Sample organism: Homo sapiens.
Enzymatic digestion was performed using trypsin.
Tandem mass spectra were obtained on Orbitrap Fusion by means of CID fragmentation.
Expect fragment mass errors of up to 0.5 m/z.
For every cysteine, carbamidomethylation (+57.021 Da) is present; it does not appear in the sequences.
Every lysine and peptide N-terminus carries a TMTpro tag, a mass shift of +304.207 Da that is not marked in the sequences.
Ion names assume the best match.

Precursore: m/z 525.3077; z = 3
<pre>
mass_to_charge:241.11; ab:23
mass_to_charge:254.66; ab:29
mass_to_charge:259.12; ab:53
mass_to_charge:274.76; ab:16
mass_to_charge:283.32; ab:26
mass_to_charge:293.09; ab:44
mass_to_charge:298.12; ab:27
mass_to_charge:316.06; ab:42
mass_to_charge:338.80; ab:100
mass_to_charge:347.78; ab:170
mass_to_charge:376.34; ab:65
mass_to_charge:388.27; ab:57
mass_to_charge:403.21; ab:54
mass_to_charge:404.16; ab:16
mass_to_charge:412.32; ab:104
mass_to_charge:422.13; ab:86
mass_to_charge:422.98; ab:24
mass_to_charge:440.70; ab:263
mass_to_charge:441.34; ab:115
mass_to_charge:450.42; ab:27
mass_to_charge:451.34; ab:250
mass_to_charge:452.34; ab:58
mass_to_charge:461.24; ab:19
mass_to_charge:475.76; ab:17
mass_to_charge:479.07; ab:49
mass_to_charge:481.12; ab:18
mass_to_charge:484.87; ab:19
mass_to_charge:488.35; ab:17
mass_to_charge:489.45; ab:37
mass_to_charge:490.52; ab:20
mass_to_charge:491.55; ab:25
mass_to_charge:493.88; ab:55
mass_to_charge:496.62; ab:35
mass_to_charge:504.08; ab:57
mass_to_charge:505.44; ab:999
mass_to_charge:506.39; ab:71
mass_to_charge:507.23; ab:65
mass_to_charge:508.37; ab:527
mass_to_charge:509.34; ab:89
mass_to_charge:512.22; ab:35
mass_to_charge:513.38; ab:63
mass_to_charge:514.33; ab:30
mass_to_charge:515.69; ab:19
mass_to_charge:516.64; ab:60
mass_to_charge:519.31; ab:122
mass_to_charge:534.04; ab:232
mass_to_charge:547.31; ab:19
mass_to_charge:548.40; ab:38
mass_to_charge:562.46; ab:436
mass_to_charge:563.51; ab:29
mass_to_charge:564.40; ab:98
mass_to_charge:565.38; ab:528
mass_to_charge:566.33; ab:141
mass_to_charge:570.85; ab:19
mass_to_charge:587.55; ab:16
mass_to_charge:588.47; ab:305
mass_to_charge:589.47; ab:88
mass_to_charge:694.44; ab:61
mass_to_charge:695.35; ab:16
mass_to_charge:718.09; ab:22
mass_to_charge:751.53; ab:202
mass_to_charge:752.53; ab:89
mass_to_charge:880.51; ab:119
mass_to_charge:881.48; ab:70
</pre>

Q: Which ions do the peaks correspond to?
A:
451.34 y1
508.37 y2
254.66 y2^2
565.38 y3
694.44 y4
347.78 y4^2
412.32 y5^2
493.88 y6^2
489.45 b2
588.47 b3
751.53 b4
376.34 b4^2
880.51 b5
440.70 b5^2
505.44 b6^2
534.04 b7^2
562.46 b8^2
548.40 y3-NH3
338.80 y4-H2O^2
519.31 precursor-H2O^3
452.34 y1 isotope
509.34 y2 isotope
566.33 y3 isotope
589.47 b3 isotope
695.35 y4 isotope
752.53 b4 isotope
881.48 b5 isotope

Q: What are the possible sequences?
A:
- IAVYEEGGK	very high

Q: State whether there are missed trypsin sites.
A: No missed sites.